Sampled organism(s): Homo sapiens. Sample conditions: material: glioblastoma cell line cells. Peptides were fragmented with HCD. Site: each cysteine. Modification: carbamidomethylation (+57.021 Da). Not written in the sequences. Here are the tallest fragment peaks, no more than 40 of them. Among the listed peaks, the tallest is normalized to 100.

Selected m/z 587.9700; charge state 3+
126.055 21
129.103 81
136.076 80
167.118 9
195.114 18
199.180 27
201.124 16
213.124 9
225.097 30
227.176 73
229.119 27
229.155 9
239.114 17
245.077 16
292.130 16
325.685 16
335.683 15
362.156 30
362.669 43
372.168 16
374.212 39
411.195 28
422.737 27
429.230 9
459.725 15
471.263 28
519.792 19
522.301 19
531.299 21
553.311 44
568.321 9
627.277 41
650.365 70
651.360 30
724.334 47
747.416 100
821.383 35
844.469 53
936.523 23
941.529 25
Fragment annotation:
ion	m/z
y5	553.311
y6	650.365
y6 2+	325.685
y7	747.416
y7 2+	374.212
y8	844.469
y8 2+	422.737
y9	941.529
y9 2+	471.263
y10 2+	519.792
y11 2+	568.321
b5	627.277
b6	724.334
b7	821.383
PP-CO internal	167.118
PP internal	195.114
YQ internal	292.130
imm(Y)	136.076
Peptide matches: {"TAYQYPPPPPPPPPSR": "very likely"}
Modified residues: none | Elemental formula: C84H120N20O22 | Theoretical neutral mass: 1760.8886 Da | Mass error: -0.2 ppm | Intensity explained: 54% | Bonds covered: 7 of 15 | Source protein: Probable ATP-dependent RNA helicase DDX17 (DDX17, Q92841) | Residues: 713-728 | Precursor neutral mass: 1760.888 Da | Order not fixed by the main ion series: T1-Y5, P12-R16